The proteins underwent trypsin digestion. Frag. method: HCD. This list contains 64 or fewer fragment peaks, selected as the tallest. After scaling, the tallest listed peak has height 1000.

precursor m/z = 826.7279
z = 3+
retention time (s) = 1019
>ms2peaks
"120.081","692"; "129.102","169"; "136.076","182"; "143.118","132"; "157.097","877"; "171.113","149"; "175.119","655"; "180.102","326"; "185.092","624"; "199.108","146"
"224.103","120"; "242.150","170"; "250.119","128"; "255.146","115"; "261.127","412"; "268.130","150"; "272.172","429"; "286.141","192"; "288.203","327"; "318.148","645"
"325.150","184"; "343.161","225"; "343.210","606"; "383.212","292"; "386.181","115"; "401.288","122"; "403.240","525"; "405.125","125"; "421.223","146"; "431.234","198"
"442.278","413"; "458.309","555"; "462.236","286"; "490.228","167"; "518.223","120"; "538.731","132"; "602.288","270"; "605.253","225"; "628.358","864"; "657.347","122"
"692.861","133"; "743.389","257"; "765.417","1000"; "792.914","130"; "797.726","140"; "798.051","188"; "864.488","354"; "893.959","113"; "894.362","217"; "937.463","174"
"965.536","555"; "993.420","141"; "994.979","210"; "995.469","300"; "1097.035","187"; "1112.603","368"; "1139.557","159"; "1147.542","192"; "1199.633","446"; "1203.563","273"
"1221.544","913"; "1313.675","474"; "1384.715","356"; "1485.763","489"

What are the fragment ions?
| m/z | ion |
|---|---|
| 120.081 | F immonium |
| 143.118 | internal VA-CO |
| 157.097 | a(2)+ |
| 171.113 | internal VA |
| 175.119 | y(1)+ |
| 185.092 | b(2)+ |
| 199.108 | internal PT |
| 255.146 | y(2)-NH3+ |
| 268.130 | b(3)-H2O+ |
| 272.172 | y(2)+ |
| 286.141 | b(3)+ |
| 325.150 | b(4)-H2O+ |
| 343.161 | b(4)+ |
| 343.210 | y(3)+ |
| 383.212 | y(6)++ |
| 405.125 | internal DSSD |
| 442.278 | y(4)+ |
| 462.236 | a(5)+ |
| 490.228 | b(5)+ |
| 518.223 | internal PTGFD |
| 605.253 | b(6)+ |
| 628.358 | y(5)+ |
| 657.347 | y(11)++ |
| 692.861 | y(12)++ |
| 743.389 | y(13)++ |
| 765.417 | y(6)+ |
| 792.914 | y(14)++ |
| 864.488 | y(7)+ |
| 893.959 | y(16)++ |
| 937.463 | y(17)++ |
| 965.536 | y(8)+ |
| 993.420 | b(10)+ |
| 994.979 | y(18)++ |
| 1097.035 | y(20)++ |
| 1112.603 | y(9)+ |
| 1147.542 | y(21)++ |
| 1199.633 | y(10)+ |
| 1313.675 | y(11)+ |
| 1384.715 | y(12)+ |
| 1485.763 | y(13)+ |

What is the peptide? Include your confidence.
SPTGFDSSDVTANSFTVHWVAPR (0.99)

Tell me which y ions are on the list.
y1, y2, y3, y4, y5, y6, y7, y8, y9, y10, y11, y12, y13, y14, y16, y17, y18, y20 and y21.

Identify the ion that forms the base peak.
m/z 765.417: y(6)+, the last 6 residues (HWVAPR), charge 1+.

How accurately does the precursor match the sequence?
From the calculated m/z, 826.7277, an error of +0.3 ppm follows.

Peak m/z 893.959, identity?
The peak at m/z 893.959 is assigned to y(16)++, which represents the last 16 residues (SDVTANSFTVHWVAPR), charge 2+.